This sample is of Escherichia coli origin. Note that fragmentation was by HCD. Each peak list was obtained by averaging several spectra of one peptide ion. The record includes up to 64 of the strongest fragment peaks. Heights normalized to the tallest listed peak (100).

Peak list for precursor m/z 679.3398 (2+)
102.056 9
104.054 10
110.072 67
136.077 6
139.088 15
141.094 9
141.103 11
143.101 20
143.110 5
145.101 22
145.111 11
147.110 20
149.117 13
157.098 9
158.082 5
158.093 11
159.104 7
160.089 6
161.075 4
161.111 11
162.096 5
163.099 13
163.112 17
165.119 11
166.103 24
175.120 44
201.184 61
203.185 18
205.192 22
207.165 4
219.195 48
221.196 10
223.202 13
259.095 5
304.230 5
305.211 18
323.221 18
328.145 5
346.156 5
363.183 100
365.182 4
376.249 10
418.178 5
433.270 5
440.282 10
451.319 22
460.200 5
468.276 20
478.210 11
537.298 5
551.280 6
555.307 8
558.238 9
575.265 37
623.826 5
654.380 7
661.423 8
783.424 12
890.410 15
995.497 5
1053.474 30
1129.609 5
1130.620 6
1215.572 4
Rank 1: [iTRAQ8plex]-YSVEPN[Deamidated]GMR (99%)
Theoretical neutral mass: 1356.6651 Da | Matched intensity: 36% | Bond coverage: 7 of 8 | Protein match: Probable L,D-transpeptidase YnhG (ynhG, P76193) | Location: 239-247 | Protein's organism: Escherichia coli
Ions assigned: 102.056 E immonium, 104.054 M immonium, 136.077 Y immonium, 158.093 y1-NH3, 175.120 y1, 305.211 tag ion, 346.156 y3-NH3, 363.183 y3, 440.282 a1, 460.200 y4-H2O, 468.276 b1, 478.210 y4, 537.298 b2-H2O, 555.307 b2, 558.238 y5-NH3, 575.265 y5, 654.380 b3, 783.424 b4, 890.410 y8, 995.497 b6